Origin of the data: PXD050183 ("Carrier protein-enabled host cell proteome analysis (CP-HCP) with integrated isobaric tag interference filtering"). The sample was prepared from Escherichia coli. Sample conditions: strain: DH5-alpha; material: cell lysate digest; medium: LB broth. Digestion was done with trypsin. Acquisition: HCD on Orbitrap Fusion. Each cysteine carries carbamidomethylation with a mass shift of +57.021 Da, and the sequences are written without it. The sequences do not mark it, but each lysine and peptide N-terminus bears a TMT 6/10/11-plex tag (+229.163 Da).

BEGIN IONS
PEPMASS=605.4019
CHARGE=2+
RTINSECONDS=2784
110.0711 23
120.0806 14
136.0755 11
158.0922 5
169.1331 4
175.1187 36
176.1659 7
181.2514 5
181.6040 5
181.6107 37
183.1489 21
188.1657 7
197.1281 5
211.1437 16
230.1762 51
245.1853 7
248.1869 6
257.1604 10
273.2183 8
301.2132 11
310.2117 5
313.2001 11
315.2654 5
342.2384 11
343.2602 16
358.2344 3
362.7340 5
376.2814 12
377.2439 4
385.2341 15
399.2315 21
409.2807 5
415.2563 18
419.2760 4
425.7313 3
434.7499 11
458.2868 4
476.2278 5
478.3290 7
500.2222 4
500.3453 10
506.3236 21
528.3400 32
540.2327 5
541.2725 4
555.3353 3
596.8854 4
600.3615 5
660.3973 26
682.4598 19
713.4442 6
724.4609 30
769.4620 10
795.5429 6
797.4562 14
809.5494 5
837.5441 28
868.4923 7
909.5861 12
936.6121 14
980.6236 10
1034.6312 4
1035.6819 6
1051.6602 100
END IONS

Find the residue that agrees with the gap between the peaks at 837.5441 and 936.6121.
The match is valine (V): gap 99.0680, residue mass 99.0684.

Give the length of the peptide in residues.
9 residues.

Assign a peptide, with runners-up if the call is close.
#1 ANLPVLVVR | 0.99

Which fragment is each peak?
175.1187: y(1)
682.4598: y(6)
795.5429: y(7)
909.5861: y(8)
301.2132: b(1)
415.2563: b(2)
528.3400: b(3)
724.4609: b(5)
837.5441: b(6)
936.6121: b(7)
1035.6819: b(8)
158.0922: y(1)-NH3
257.1604: y(2)-NH3
273.2183: a(1)
500.3453: a(3)
809.5494: a(6)
596.8854: precursor-NH3²⁺
310.2117: int. LPV
409.2807: int. PVLV

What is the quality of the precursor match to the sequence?
The calculated m/z is 605.3977, so the error is +7.0 ppm.

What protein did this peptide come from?
Universal stress protein G (uspG, Q8XBT3), residues 134 to 142.

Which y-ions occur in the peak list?
y1, y6, y7 and y8.